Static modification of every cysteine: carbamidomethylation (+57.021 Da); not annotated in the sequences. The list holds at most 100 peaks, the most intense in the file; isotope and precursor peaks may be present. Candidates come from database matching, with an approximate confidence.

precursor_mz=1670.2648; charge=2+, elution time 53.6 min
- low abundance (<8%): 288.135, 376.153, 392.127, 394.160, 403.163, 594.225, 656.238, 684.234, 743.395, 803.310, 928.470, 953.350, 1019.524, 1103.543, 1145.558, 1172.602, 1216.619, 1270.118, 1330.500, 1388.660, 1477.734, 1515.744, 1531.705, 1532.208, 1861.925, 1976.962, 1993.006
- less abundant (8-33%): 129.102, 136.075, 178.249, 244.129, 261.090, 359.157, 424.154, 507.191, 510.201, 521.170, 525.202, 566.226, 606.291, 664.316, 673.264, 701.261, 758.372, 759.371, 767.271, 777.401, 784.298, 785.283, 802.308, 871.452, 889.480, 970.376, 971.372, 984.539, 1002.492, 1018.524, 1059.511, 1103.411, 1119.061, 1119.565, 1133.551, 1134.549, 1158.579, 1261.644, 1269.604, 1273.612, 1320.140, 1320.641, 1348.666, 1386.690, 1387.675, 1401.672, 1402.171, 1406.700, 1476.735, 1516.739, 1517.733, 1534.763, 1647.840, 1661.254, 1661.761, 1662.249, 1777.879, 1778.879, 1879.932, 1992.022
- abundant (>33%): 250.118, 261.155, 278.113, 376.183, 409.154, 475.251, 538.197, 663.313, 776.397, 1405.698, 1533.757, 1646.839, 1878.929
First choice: NYMEYTWDGSTLTMLGAGSKDEILGMVDNK
Confidence in the match: secure, 99%
Modifications: none
Elemental formula: C144H223N35O50S3
Monoisotopic mass: 3338.5145 Da
Matched intensity: 86%
Precursor neutral mass: 3338.515 Da
Annotated peaks:
y2	261.16
y3	376.18
y4	475.25
y5	606.29
y6	663.31
y7	776.40
y8	889.48
y9	1018.52
y10	1133.55
y11	1261.64
y12	1348.67
y13	1405.70
y14	1476.74
y15	1533.76
y16	1646.84
y17	1777.88
y18	1878.93
y19	1992.02
y22^2	1119.06
y24^2	1269.60
y25^2	1320.14
y26^2	1401.67
y28^2	1531.71
b2	278.11
b3	409.15
b4	538.20
b5	701.26
b6	802.31
b8	1103.41
y1-18	129.10
y2-17	244.13
y3-17	359.16
y13-17	1388.66
y15-18	1515.74
y15-17	1516.74
b2-17	261.09
b3-17	392.13
b4-17	521.17
b5-17	684.23
b6-18	784.30
b6-17	785.28
b7-18	970.38
b11-18	1330.50
a2	250.12
a4	510.20
a5	673.26
precursor-18^2	1661.25
int. TW	288.14
int. EYT-18	376.15
int. EYT	394.16
int. TWD	403.16
int. YME	424.15
int. MEYT	525.20
int. YTWD	566.23
Imm-Y	136.08
y6 13C	664.32
y7 13C	777.40
b6 13C	803.31
b7-18 13C	971.37
y9 13C	1019.52
y22^2 13C	1119.57
y10 13C	1134.55
y25^2 13C	1320.64
y26^2 13C	1402.17
y13 13C	1406.70
y14 13C	1477.73
y15-17 13C	1517.73
y28^2 13C	1532.21
y15 13C	1534.76
y16 13C	1647.84
precursor-18^2 13C	1661.76
precursor-18^2 13C2	1662.25
y17 13C	1778.88
y18 13C	1879.93

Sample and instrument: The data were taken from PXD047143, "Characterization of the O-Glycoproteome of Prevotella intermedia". Source species: Prevotella intermedia ATCC 25611 = DSM 20706. Conditions of this sample: strain: ATCC 25611. Cleaved with trypsin. MS instrument: Orbitrap Fusion Lumos.